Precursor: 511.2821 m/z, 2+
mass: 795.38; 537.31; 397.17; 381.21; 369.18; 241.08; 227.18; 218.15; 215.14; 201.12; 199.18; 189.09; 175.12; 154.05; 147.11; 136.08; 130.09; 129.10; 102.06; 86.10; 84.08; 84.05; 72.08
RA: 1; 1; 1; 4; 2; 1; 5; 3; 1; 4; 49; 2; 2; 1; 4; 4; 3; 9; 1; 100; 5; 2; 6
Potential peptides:
  LIEEGVYAK: 0.99
Modifications: none
Chemical formula: C47H76N10O15
Calculated mass: 1020.5492 Da
Error: +0.5 ppm
Intensity explained: 95%
From protein: Pyridoxal phosphate-dependent acyltransferase family protein (BG04_3849, A0A0B6AI22)
Protein positions: 344-352
Neutral mass: 1020.550 Da
Residues whose order the peaks leave open: G5-V6
Fragment ions: y1 +K at 147.11, y2 +A at 218.15, y3 +Y at 381.21, y5 +GV at 537.31, y7 +EE at 795.38, b2 +LI at 227.18, y1-H2O at 129.10, y1-NH3 at 130.09, y2-NH3 at 201.12, a2 at 199.18, V immonium at 72.08, E-H2O immonium at 84.05, K-NH3 immonium at 84.08, L/I immonium at 86.10, E immonium at 102.06, Y immonium at 136.08

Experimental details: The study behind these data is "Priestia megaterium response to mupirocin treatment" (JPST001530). The sample analysed here came from Priestia megaterium NBRC 15308 = ATCC 14581. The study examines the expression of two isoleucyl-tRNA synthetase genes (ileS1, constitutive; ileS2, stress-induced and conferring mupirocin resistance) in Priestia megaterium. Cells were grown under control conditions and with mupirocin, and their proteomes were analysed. Conditions of this sample: strain: NBRC 15308 (ATCC 14581). The protein sample was treated with trypsin for digestion. These spectra were measured on Q Exactive.